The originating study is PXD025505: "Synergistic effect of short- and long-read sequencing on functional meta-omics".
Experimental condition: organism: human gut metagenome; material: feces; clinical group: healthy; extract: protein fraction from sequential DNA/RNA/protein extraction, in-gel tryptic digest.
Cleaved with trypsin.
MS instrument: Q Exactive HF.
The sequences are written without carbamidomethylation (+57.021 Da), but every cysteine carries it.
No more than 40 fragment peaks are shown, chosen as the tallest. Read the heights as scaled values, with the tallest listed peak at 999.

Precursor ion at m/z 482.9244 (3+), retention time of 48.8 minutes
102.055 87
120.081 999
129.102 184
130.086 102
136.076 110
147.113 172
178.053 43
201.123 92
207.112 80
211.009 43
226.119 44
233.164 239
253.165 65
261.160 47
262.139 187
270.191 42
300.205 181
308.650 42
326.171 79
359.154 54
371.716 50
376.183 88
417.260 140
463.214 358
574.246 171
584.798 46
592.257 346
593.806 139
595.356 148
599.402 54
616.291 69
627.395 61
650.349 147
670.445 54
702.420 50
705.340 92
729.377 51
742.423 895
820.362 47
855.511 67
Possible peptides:
#1 FLRPLDIESNDK, 99%
Mods: none | Molecular formula: C64H103N17O21 | Theoretical neutral mass: 1445.7514 Da | Error: -0.1 ppm | Explained intensity: 82% | Cleavages seen: 10 of 11 | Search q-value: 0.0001
Annotation: imm(E) at 102.055; imm(F) at 120.081; y1-H2O at 129.102; y1-NH3 at 130.086; y1 at 147.113; a2 at 233.164; b2 at 261.160; y2 at 262.139; internal LR at 270.191; internal PLD at 326.171; y3-NH3 at 359.154; b6²⁺ at 371.716; y3 at 376.183; b3 at 417.260; y4 at 463.214; y5-H2O at 574.246; b10-NH3²⁺ at 584.798; y5 at 592.257; y10²⁺ at 593.806; a5 at 599.402; b5 at 627.395; y11²⁺ at 650.349; y6 at 705.340; b6 at 742.423; y7 at 820.362; b7 at 855.511